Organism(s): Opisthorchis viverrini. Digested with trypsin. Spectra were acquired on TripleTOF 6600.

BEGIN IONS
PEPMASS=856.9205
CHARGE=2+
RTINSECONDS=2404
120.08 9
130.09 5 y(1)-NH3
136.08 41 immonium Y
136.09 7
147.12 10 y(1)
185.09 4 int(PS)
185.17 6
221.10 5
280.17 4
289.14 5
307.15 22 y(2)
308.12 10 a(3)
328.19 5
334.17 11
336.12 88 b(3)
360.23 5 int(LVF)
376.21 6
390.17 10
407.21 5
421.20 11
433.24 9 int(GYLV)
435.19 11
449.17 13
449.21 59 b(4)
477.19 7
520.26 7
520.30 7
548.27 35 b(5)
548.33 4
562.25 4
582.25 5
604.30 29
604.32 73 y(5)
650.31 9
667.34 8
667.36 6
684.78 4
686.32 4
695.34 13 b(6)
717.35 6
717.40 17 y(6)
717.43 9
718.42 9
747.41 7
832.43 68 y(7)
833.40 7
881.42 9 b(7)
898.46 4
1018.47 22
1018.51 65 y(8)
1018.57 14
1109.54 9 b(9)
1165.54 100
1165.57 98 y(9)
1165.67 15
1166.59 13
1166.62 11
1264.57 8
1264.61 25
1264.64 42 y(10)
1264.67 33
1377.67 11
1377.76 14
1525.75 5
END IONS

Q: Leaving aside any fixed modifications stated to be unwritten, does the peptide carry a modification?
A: Yes. What should be reported: carbamidomethylation on C13.

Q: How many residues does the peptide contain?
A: The peptide has 14 residues.

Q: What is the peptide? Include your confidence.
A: DGYLVFWDLPSLC[Carbamidomethyl]K
Confidence: confident

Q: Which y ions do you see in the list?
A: y1, y2, y5, y6, y7, y8, y9 and y10.